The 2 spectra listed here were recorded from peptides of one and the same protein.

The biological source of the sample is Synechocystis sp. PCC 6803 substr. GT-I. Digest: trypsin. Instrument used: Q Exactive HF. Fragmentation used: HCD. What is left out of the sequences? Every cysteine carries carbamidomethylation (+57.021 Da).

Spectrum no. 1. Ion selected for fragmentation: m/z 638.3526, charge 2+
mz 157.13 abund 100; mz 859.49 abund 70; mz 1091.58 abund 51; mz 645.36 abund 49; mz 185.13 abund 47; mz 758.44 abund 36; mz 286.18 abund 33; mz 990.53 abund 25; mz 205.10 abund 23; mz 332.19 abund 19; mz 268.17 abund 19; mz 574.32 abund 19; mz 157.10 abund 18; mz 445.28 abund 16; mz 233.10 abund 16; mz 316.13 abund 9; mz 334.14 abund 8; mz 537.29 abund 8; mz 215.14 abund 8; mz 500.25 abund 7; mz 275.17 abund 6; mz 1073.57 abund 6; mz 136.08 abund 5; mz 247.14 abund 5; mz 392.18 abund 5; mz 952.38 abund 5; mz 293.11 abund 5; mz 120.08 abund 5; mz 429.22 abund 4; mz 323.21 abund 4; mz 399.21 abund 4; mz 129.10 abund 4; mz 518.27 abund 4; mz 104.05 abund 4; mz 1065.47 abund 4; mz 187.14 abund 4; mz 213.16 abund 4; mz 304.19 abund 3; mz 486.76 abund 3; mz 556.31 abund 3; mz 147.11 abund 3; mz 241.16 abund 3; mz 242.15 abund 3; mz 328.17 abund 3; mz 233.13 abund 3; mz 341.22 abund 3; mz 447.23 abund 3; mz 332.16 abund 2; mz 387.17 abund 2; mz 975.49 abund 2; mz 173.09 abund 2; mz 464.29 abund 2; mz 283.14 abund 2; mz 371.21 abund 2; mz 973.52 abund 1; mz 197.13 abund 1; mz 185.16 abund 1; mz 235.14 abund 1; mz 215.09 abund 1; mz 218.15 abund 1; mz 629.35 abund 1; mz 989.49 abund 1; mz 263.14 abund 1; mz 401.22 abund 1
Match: AITMTLAELGGAK, probability 99%
Annotation: y1 at 147.11, y2 at 218.15, y3 at 275.17, y4 at 332.19, y5 at 445.28, y6 at 574.32, y7 at 645.36, y8 at 758.44, y9 at 859.49, y10 at 990.53, y11 at 1091.58, b2 at 185.13, b3 at 286.18, b5 at 518.27, y1-H2O at 129.10, y6-H2O at 556.31, y8-NH3++ at 371.21, y10-H2O++ at 486.76, y11-H2O at 1073.57, y11-H2O++ at 537.29, b3-H2O at 268.17, b4-H2O at 399.21, b5-H2O at 500.25, a2 at 157.13, prec-H2O++ at 629.35, IT-CO internal at 187.14, IT-H2O internal at 197.13, TM-CO internal at 205.10, TM-H2O internal at 215.09, IT internal at 215.14, TM internal at 233.10, TMT-H2O internal at 316.13, TMT internal at 334.14, ITMT internal at 447.23, imm(M) at 104.05

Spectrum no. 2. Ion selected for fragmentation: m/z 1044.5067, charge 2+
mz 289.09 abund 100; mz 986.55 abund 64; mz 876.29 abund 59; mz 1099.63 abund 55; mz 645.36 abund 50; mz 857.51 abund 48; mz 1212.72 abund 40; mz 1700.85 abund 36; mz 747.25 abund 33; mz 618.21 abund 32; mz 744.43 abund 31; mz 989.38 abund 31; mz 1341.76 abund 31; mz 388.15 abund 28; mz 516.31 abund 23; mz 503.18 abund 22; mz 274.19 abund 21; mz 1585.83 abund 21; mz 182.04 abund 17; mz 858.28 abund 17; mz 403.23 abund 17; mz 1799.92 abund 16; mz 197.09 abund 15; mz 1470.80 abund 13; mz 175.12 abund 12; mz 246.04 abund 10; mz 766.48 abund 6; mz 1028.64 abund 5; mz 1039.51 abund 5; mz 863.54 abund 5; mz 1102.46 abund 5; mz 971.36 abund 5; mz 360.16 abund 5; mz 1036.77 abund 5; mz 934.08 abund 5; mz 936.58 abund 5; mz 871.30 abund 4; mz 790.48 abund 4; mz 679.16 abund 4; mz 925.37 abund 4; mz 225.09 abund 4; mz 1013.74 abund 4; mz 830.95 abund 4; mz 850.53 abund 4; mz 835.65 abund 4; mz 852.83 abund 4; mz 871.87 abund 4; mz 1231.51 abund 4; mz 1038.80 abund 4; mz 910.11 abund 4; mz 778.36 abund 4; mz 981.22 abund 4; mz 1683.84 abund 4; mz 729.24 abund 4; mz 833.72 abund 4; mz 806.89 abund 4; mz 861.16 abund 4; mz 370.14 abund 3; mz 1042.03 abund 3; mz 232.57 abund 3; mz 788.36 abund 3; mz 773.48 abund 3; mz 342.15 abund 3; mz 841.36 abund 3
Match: (+26)-DM(ox)VDDEELLELVELEVR, probability 90%
Annotation: y1 at 175.12, y2 at 274.19, y3 at 403.23, y4 at 516.31, y5 at 645.36, y6 at 744.43, y7 at 857.51, y8 at 986.55, y9 at 1099.63, y10 at 1212.72, y11 at 1341.76, y12 at 1470.80, y13 at 1585.83, y14 at 1700.85, y15 at 1799.92, b2 at 289.09, b3 at 388.15, b4 at 503.18, b5 at 618.21, b6 at 747.25, b7 at 876.29, b8 at 989.38, b9 at 1102.46, b10 at 1231.51, y14-NH3 at 1683.84, b2-CH4SO at 225.09, b3-H2O at 370.14, b6-H2O at 729.24, b7-H2O at 858.28, b8-CH4SO at 925.37, b8-H2O at 971.36, a3 at 360.16

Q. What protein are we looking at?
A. Elongation factor Tu (tuf, P74227).

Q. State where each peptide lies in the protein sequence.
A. AITMTLAELGGAK (31-43), DMVDDEELLELVELEVR (139-155).

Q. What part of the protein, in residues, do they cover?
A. 30 of 399 amino acid residues (8%).